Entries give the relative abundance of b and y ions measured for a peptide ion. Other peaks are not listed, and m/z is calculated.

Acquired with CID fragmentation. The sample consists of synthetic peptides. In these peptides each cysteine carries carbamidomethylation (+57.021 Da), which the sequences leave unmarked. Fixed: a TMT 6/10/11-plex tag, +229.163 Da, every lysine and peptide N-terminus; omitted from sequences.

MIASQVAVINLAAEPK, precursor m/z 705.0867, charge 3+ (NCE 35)
376.276 7 y1
473.328 100 y2
474.295 17 b2
486.290 1 y7++
542.832 2 y8++
545.332 1 b3
592.366 2 y9++
602.371 15 y3
632.364 3 b4
673.408 17 y4
677.419 16 y11++
744.445 10 y5
760.422 1 b5
857.529 2 y6
859.491 3 b6
930.528 2 b7
971.572 2 y7
1029.596 10 b8
1142.681 11 b9
1256.723 1 b10

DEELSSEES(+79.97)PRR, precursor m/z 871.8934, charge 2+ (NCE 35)
331.220 1 y2
345.197 37 b1
428.273 14 y3
470.698 5 y7++
474.240 21 b2
514.214 3 y8++
570.756 5 y9++
595.271 31 y4
603.282 26 b3
635.277 1 y10++
699.798 7 y11++
716.366 27 b4
724.314 15 y5
784.838 19 b11++
803.398 22 b5
853.356 100 y6
890.430 5 b6
940.388 8 y7
1019.473 26 b7
1027.420 11 y8
1140.505 15 y9
1148.516 47 b8
1269.547 5 y10
1398.590 13 y11
1568.668 9 b11

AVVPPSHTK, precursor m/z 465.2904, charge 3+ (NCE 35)
188.642 1 y1++
239.165 1 y2++
301.207 1 b1
307.695 7 y3++
351.211 3 y4++
376.276 19 y1
399.737 3 y5++
400.276 6 b2
448.264 22 y6++
459.274 100 b7++
477.323 13 y2
497.798 1 y7++
499.344 19 b3
509.798 9 b8++
547.332 1 y8++
596.397 2 b4
614.382 3 y3
701.414 3 y4
780.482 7 b6
798.467 2 y5
895.520 1 y6

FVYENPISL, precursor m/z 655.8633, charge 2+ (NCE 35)
219.134 12 y2
429.271 33 y4
476.307 12 b2
543.314 15 y5
639.370 6 b3
768.413 15 b4
835.420 6 y7
882.456 100 b5
1092.593 45 b7

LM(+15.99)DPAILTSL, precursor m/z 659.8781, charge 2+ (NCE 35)
219.134 28 y2
320.182 33 y3
343.254 28 b1
433.266 44 y4
490.290 6 b2
546.350 50 y5
605.317 11 b3
617.387 17 y6
773.406 22 b5
886.491 100 b6
976.502 11 y9
999.575 89 b7
1100.622 44 b8

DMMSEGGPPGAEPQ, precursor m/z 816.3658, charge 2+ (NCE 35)
244.129 24 y2
345.197 2 b1
373.172 7 y3
476.238 1 b2
598.283 4 y6
607.278 5 b3
694.310 9 b4
695.336 42 y7
752.357 5 y8
823.353 6 b5
880.374 7 b6
937.396 45 b7
938.421 18 y10
1025.453 5 y11
1034.448 5 b8
1188.523 3 b10
1259.560 23 b11
1388.602 100 b12